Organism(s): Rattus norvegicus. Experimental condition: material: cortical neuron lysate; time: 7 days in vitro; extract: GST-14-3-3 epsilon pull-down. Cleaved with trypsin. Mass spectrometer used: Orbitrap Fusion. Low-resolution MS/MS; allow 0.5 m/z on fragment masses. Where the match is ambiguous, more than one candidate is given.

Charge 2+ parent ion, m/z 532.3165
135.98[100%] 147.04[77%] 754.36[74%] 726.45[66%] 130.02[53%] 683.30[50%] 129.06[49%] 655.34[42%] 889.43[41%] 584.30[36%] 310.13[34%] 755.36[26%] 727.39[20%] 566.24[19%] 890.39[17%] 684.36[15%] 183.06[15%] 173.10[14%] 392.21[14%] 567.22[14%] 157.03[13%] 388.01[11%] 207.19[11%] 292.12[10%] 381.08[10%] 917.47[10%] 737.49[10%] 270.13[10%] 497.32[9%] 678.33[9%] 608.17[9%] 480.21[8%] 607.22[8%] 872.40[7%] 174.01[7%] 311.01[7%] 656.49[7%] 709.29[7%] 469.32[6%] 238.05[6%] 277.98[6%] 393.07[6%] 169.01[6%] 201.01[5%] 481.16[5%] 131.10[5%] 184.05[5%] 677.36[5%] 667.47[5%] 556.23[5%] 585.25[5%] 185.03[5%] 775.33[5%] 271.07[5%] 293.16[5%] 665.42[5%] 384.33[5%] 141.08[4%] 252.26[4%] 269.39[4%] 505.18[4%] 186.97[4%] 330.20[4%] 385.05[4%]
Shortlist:
- QQIKQKYK (confidence 0.75)
Precursor neutral mass: 1062.618 Da
Peak annotations: 129.06 is y1-H2O; 135.98 is immonium Y; 147.04 is y1; 292.12 is y2-H2O; 310.13 is y2; 480.21 is b4-H2O; 566.24 is y4; 608.17 is b5-H2O; 677.36 is y5-NH3; 737.49 is b6-NH3; 754.36 is b6; 755.36 is b6 13C; 917.47 is b7